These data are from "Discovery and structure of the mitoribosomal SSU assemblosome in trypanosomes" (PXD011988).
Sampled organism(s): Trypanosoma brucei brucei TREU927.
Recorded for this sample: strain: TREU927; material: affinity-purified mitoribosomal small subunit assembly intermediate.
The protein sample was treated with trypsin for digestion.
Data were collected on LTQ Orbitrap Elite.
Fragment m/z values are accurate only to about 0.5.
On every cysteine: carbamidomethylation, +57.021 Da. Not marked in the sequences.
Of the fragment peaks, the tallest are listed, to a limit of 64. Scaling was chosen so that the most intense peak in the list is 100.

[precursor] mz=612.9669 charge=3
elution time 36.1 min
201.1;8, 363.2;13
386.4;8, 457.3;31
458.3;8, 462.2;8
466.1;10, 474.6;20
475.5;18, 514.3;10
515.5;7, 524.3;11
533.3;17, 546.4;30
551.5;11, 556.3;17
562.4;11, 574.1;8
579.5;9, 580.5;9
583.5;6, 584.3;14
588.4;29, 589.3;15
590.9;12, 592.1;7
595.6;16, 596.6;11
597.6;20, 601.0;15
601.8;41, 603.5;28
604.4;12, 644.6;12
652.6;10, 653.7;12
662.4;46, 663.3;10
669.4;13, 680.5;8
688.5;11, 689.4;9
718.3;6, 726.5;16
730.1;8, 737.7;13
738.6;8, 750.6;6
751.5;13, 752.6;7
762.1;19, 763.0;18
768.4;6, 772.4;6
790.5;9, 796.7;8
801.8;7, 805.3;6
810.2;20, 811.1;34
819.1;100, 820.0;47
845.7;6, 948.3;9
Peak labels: 201.1: b2 | 363.2: y3 | 386.4: b4 | 462.2: y4 | 474.6: b9^2 | 514.3: b5 | 524.3: b10^2 | 533.3: y5 | 562.4: y10^2 | 579.5: b11-18^2 | 588.4: b11^2 | 662.4: y6 or y12^2 | 688.5: b13^2 | 726.5: y13^2 | 737.7: b14^2 | 762.1: y14^2 | 790.5: y7 | 819.1: y15^2 | 948.3: b9
ID: SLNAQLSPDVQEAVSEK with a sodium ion in place of a proton (+21.982 Da) (unlocalised) (confidence 0.90)
Source protein: Mitochondrial RNA binding complex 1 subunit (Tb03.30P12.500, Q57ZC9) | Residues: 88-104 | Neutral mass: 1835.879 Da